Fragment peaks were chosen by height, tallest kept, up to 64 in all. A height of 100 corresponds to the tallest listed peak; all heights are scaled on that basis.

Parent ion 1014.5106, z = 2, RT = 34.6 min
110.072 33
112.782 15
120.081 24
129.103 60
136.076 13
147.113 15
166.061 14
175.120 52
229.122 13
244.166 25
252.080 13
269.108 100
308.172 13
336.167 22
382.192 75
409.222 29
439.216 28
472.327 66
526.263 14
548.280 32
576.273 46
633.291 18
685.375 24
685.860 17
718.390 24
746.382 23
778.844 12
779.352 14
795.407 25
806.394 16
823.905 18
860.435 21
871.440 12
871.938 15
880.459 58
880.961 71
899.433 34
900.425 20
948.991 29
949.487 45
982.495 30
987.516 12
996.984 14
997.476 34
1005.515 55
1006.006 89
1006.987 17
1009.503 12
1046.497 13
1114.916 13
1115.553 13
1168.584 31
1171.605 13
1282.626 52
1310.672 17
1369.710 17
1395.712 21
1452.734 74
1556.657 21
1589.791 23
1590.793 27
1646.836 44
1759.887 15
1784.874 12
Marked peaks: b2 = 269.108; prec-NH3^2 = 1006.006; b3 = 382.192; y12 = 1452.734; y15^2 isotope = 880.961; y4 = 472.327; y15^2 = 880.459; prec-H2O^2 = 1005.515; y1 = 175.120; y10 = 1282.626; b5 = 576.273; y16^2 isotope = 949.487; y14 = 1646.836; immonium H = 110.072; a5 = 548.280; y9 = 1168.584; y8 = 982.495; y16^2 = 948.991; b4 = 439.216; y13 isotope = 1590.793; y13^2 = 795.407; y6 = 718.390; y13 = 1589.791; b7 = 746.382; b8 = 860.435; b13 = 1556.657; y11 = 1395.712; b6 = 633.291; y14^2 = 823.905; y15 = 1759.887; y15-NH3^2 = 871.938; b13^2 isotope = 779.352; internal HLG = 308.172; immonium Y = 136.076; b9 = 1046.497; y15-H2O^2 = 871.440; b13^2 = 778.844
Peptide candidates: {"MHLGHGLNWTYMDIIAR": "high, 99%"}
Calculated monoisotopic mass: 2026.9870 Da
Precursor mass error: +9.7 ppm
Bond coverage: 12 of 16
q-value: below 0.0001
Species: Methanococcus maripaludis
Measured neutral mass: 2027.007 Da
Residues whose order the peaks leave open: T10-Y11, M12-D13, I14-A16

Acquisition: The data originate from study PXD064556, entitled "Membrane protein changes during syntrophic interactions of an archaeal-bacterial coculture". Species listed for the study: Nitratidesulfovibrio vulgaris str. Hildenborough and Methanococcus maripaludis S2. Protease for the digest: trypsin. These are HCD spectra acquired on Orbitrap Exploris 480.